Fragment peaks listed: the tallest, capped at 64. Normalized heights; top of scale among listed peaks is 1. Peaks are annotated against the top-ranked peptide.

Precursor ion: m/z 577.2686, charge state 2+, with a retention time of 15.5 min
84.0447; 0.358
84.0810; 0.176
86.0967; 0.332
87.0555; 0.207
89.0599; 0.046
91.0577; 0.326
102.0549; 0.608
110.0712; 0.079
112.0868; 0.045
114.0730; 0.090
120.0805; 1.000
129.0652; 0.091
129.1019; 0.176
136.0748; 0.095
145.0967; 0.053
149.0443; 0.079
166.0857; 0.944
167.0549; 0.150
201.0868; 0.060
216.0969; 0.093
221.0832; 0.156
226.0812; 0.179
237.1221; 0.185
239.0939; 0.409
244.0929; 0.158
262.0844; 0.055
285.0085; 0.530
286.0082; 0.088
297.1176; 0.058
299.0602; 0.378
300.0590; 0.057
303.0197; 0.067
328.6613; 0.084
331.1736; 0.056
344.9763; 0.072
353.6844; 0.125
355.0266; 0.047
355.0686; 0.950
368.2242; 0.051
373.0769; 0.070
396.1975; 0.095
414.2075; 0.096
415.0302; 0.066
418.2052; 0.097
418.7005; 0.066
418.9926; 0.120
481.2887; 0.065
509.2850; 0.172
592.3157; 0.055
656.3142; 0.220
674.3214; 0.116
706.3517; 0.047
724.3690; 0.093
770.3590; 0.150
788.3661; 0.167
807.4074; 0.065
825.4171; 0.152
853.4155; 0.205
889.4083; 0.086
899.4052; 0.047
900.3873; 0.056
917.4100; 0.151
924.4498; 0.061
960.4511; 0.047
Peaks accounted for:
84.0447,immonium E-18
86.0967,immonium L/I
87.0555,immonium N
102.0549,a1
112.0868,immonium R-17
120.0805,immonium F
166.0857,y1
237.1221,y2
328.6613,b5-18^2
396.1975,b3-18
414.2075,b3
509.2850,b4-18
656.3142,b5-18
674.3214,b5
724.3690,b6-64
770.3590,b6-18
788.3661,b6
853.4155,b7-64
899.4052,b7-18
900.3873,b7-17
917.4100,b7
924.4498,b8-64
Rank 1: EQRLM[Oxidation]NEAF (prob. 99%)
Modifications: oxidation on M5
Chemical formula: C48H76N14O17S
Calculated mass: 1152.5234 Da
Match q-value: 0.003
Protein: Archaemetzincin-2 (AMZ2, Q86W34)
Residues: 33-41

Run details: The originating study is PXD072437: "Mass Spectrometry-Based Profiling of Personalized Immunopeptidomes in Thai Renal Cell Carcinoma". This one is from Homo sapiens. Sample details: material: kidney tumour tissue; clinical group: renal cell carcinoma; extract: HLA class I immunopeptides (W6/32 immunoprecipitation); fraction: 2. Protease: none. Mass spectrometer: Q Exactive HF.